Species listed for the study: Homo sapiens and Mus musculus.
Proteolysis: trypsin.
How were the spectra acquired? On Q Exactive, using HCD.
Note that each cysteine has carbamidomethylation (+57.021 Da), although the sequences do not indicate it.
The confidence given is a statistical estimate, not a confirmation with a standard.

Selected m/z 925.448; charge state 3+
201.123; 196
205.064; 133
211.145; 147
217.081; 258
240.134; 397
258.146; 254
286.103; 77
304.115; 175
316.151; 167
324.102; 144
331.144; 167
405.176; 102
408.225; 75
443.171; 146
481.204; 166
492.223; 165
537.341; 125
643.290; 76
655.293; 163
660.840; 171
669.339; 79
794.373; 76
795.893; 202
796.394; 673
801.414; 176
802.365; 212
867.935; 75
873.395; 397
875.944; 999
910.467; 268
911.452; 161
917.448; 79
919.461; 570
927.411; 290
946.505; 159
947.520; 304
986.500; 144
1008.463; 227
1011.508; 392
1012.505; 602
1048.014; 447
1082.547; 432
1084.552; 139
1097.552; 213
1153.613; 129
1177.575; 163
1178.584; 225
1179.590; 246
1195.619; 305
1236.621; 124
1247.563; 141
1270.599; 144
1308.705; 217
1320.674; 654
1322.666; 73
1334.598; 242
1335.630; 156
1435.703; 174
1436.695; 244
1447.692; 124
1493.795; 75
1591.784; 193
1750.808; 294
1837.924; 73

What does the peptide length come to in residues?
25 residues in total.

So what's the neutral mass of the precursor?
Using (m/z − 1.00728) × 3, the mass is 2773.322 Da.

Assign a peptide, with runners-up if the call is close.
GSIYCVAWSPCGQLLATGSNDKYVK 99%

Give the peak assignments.
537.34	y4
910.47	y8
1011.51	y9 +T
1082.55	y10 +A
1195.62	y11 +L
1308.71	y12 +L
1493.80	y14 +GQ
875.94	y16++ +PC
1837.92	y17 +S
919.46	y17++
1012.51	y18++ +W
1048.01	y19++ +A
1097.55	y20++ +V
1177.58	y21++ +C
258.15	b3 +GSI
1178.58	y11-NH3
240.13	b3-H2O
331.14	CVA internal
443.17	PCGQ internal
669.34	PCGQLL internal
1179.59	y11-NH3 isotope

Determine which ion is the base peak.
The peak at m/z 875.944 is the ion y16++, which here means the last 16 residues (PCGQLLATGSNDKYVK), charge 2+.

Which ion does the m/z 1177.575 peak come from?
You are looking at y21++ at m/z 1177.575, which corresponds to the last 21 residues (CVAWSPCGQLLATGSNDKYVK), charge 2+.

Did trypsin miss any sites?
The enzyme failed to cut after K22, giving a count of 1.

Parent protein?
WD repeat-containing protein 47 (WDR47, O94967, Homo sapiens), residues 662 to 686; number of other genes with the same peptide: 1.